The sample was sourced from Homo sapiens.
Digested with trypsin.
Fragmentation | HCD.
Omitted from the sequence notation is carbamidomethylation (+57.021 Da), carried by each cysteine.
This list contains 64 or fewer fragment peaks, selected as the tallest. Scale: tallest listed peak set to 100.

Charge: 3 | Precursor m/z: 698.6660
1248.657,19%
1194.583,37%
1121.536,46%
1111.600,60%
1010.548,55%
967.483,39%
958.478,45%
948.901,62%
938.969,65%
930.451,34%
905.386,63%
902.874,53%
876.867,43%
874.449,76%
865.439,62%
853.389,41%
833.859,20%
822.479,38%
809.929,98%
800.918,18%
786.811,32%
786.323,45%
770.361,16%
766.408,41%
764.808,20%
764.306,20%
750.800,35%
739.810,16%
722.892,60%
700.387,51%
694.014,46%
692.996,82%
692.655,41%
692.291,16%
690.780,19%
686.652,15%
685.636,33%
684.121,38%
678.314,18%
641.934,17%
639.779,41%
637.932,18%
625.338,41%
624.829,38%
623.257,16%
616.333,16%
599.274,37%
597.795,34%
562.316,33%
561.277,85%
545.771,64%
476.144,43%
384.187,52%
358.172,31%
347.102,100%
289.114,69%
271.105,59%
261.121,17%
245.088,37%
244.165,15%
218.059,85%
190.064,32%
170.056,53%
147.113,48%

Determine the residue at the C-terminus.
It is lysine (K).

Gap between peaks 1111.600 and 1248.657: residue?
A difference of 137.057 is observed; it matches histidine (H), residue mass 137.059.

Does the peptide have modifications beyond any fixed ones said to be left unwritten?
None to report.

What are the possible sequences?
CGEESSPVHTSTFLSNTLK (confidence 0.99)

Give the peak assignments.
y1	147.11
a2	190.06
b2	218.06
b3	347.10
b4	476.14
y5	562.32
y11^2	624.83
parent-H2O^3	692.66
parent-NH3^3	693.00
y13^2	722.89
y14^2	766.41
y15-H2O^2	800.92
y15^2	809.93
y7	822.48
y16-H2O^2	865.44
y16^2	874.45
y17-NH3^2	930.45
y17^2	938.97
y18-H2O^2	958.48
y18^2	967.48
y9	1010.55
y10	1111.60
y11	1248.66

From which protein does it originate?
Zinc finger protein 644 (ZNF644, Q9H582), residues 370 to 388.